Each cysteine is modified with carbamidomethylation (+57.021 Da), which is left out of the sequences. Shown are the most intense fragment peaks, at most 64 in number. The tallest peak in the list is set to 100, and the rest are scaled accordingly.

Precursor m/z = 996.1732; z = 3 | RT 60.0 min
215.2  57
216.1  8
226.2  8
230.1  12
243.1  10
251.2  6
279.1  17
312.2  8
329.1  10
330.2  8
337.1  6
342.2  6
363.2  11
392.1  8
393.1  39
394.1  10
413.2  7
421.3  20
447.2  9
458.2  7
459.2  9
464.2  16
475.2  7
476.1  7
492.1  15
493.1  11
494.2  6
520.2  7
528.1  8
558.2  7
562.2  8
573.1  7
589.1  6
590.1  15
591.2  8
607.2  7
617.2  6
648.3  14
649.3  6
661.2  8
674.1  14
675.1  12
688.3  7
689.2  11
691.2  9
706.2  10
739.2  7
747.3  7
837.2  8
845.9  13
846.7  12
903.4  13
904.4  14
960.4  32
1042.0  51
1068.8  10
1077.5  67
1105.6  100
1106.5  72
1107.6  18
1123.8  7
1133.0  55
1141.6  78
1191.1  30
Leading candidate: TIYDNVQAYLDTLENKPTCVQVFVR
Reliability: secure
Other possibilities: nothing close
Matched intensity: 52%
Cleavages seen: 14 of 24
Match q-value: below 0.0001
From protein: 6-carboxy-5,6,7,8-tetrahydropterin synthase (queD, O31676)
Order not shown by the fragments: T1-I2, Y3-N5, T12-L13, E14-N15, P17-V20, F23-R25
Ions assigned: b2+ (215.2); y3+ (421.3); b4-H2O+ (475.2); y4+ (520.2); b5+ (607.2); y10++ (617.2); y5+ (648.3); y5+ isotope (649.3); b6-H2O+ (688.3); b6+ (706.2); y12++ (739.2); y14++ (845.9); y15++ (903.4); y16++ (960.4); y17++ (1042.0); y18++ (1077.5); y9+ (1105.6); y9+ isotope (1106.5); y19++ (1141.6)

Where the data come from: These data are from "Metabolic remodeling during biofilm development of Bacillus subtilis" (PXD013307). Sample origin: Bacillus subtilis subsp. subtilis NCIB 3610 = ATCC 6051 = DSM 10. Cell pellets lysed in 6 M guanidine HCl with heating, methanol precipitation, reduction/alkylation (TCEP/CAA) in urea, overnight trypsin digestion, Strata-X desalting; peptides analysed by nanoLC-MS/MS on Orbitrap instruments. Recorded for this sample: strain: NCIB 3610; material: pellicle biofilm cells; time: 28 h. The proteins underwent trypsin digestion. Fragment ions were generated by HCD. Fragments were measured at unit resolution, so match them within 0.5 m/z.